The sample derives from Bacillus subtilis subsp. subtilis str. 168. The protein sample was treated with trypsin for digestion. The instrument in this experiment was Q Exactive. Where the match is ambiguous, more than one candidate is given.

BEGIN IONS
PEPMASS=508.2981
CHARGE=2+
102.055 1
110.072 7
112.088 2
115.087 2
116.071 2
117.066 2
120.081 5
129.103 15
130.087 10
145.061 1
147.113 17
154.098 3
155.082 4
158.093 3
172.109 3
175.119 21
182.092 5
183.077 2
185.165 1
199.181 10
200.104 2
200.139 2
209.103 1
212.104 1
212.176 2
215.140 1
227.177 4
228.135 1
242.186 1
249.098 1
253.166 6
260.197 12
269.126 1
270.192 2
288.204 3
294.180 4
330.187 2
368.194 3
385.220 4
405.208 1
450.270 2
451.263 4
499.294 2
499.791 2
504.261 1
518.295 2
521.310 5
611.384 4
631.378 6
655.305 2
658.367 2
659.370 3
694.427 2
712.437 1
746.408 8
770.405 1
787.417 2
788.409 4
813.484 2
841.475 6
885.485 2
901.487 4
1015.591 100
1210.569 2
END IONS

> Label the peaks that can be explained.
102.06 = immonium E; 112.09 = immonium R-17; 158.09 = y1-17; 175.12 = y1; 253.17 = b2-17; 270.19 = b2; 368.19 = b3-17; 385.22 = b3; 405.21 = y3; 499.29 = precursor-18^2; 499.79 = precursor-17^2; 518.30 = y4; 611.38 = b5; 631.38 = y5; 694.43 = b6-18; 712.44 = b6; 746.41 = y6; 813.48 = a7; 841.48 = b7; 885.49 = y7-17; 1015.59 = precursor

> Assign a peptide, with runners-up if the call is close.
LRDLLTER [99%]

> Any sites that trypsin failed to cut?
1 in total, after R2.

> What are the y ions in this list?
y1, y3, y4, y5 and y6.